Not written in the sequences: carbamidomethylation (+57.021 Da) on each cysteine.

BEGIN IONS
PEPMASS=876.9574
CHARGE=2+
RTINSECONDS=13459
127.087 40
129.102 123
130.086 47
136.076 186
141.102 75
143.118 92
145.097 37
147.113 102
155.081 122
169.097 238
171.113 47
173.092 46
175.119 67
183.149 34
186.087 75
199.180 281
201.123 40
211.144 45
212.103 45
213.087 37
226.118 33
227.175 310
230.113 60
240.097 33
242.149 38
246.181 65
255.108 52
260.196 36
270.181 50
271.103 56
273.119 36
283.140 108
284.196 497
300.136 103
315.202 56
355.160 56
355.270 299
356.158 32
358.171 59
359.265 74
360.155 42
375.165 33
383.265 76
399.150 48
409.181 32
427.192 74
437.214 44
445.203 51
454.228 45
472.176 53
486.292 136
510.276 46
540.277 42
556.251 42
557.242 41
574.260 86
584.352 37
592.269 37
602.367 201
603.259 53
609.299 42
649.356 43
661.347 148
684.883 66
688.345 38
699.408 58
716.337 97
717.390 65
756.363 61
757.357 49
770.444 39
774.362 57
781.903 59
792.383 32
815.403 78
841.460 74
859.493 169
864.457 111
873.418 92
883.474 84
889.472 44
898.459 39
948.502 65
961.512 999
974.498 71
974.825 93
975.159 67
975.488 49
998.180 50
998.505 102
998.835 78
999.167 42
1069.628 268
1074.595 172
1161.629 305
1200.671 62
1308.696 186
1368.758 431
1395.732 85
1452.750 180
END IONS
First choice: ATQGSFSLPFDGWLVK (prob. 90%)
Modified residues: none; Elemental formula: C83H121N19O23; Mass error: +6.8 ppm; Bond coverage: 13 of 15; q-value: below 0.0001; Observed mass: 1751.900 Da; Residues whose order the peaks leave open: A1-T2, G12-W13
Fragment ions: y1-H2O = 129.102, y1-NH3 = 130.086, a2 = 145.097, y1 = 147.113, b2-H2O = 155.081, b2 = 173.092, y2 = 246.181, internal QGS-H2O = 255.108, internal QGS = 273.119, b3-H2O = 283.140, b4 = 358.171, y3 = 359.265, internal PFD = 360.155, b5-H2O = 427.192, b5 = 445.203, b6-H2O = 574.260, b6 = 592.269, y5 = 602.367, internal PFDGW = 603.259, internal PFDGWL = 716.337, y6 = 717.390, y14-H2O^2 = 781.903, b8 = 792.383, y7 = 864.457, y8 = 961.512, y9 = 1074.595, y10 = 1161.629, y11 = 1308.696, y12 = 1395.732, y13 = 1452.750

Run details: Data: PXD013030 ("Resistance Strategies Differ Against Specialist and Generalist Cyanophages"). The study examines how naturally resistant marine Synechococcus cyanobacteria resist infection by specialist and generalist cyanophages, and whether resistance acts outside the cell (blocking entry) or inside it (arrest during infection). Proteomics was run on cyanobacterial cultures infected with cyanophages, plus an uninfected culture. Sample details: organism: Synechococcus; treatment: cyanophage infection. Proteins were proteolysed with trypsin. Instrument: Q Exactive, HCD.